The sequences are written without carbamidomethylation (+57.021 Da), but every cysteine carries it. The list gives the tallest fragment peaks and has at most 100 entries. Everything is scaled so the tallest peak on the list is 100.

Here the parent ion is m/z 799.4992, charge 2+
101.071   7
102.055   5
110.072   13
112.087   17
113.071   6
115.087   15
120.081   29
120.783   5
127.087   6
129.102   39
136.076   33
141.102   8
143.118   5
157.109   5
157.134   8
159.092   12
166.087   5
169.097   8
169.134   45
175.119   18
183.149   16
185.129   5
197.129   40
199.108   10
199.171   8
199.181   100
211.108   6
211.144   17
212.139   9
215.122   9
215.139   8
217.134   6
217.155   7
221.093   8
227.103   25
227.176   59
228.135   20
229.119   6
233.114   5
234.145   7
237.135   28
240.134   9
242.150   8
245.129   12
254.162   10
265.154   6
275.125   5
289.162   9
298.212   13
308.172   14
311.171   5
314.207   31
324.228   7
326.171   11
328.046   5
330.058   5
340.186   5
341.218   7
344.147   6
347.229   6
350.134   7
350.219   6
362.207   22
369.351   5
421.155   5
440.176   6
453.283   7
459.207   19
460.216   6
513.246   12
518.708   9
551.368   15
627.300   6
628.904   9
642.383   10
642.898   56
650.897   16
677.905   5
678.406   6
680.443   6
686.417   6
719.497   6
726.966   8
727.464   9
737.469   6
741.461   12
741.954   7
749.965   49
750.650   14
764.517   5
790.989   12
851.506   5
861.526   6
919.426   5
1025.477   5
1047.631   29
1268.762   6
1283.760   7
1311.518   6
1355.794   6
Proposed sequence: LIAPRPVNGPLRPVV
Probability: 99%
Modifications: none
Calculated mass: 1596.9828 Da
Backbone bonds with an ion: 8 of 14
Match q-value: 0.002
Taxon: Macrostomum lignano
Precursor neutral mass: 1596.984 Da
Residues whose order the peaks leave open: P4-R5, P6-V7, P10-R12
What each peak is:
  112.087 imm(R-NH3)
  199.181 a2
  217.155 y2
  227.176 b2
  298.212 b3
  311.171 internal-PVN
  314.207 y3
  453.283 y4-NH3
  551.368 b5
  642.383 y12-NH3++
  642.898 b12++
  650.897 y12++
  677.905 y13-NH3++
  678.406 y13-NH3++ isotope
  680.443 y6
  686.417 y13++
  737.469 y7
  790.989 parent-NH3++
  851.506 y8
  861.526 b8
  1047.631 y10
  1283.760 y12-NH3

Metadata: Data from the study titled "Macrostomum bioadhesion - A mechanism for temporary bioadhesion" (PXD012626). Source organism: Macrostomum lignano. The proteins underwent trypsin digestion. Fragment spectra were generated by HCD and measured on Q Exactive.